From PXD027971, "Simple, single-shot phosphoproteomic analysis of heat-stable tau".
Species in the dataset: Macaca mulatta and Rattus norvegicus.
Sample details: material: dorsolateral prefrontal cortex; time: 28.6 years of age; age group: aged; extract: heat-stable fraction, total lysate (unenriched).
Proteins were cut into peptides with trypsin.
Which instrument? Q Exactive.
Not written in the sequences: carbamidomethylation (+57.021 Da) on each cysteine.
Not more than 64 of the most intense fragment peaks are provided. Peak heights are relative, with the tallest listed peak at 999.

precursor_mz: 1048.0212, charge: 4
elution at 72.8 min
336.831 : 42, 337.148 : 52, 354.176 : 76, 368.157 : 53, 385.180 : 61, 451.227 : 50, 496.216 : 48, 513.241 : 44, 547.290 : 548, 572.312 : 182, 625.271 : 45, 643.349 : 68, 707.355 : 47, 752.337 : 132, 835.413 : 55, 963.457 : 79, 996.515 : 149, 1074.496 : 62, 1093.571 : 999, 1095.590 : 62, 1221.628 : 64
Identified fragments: 572.312 y5 | 643.349 y6 +A | 996.515 y9 +PQQ | 1093.571 y10 +P | 547.290 y10^2+ | 1221.628 y11 +Q | 354.176 b3 +QPQ | 451.227 b4 +P | 963.457 b8 | 337.148 b3-NH3 | 1074.496 b9-NH3 | 385.180 internal QQQ | 513.241 internal QQQQ
First choice: QPQPQQQQQQQQQQQQQQQQQGLGLQPPQQAPTQAR (prob. 90%)
Modifications: none; Calculated monoisotopic mass: 4188.0557 Da; Matched intensity: 83%; Backbone bonds with an ion: 8 of 35; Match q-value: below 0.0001; Species: Macaca mulatta; Neutral mass: 4188.056 Da; Order not fixed by the main ion series: Q1-Q3, Q9-L25, P28-Q30, P32-R36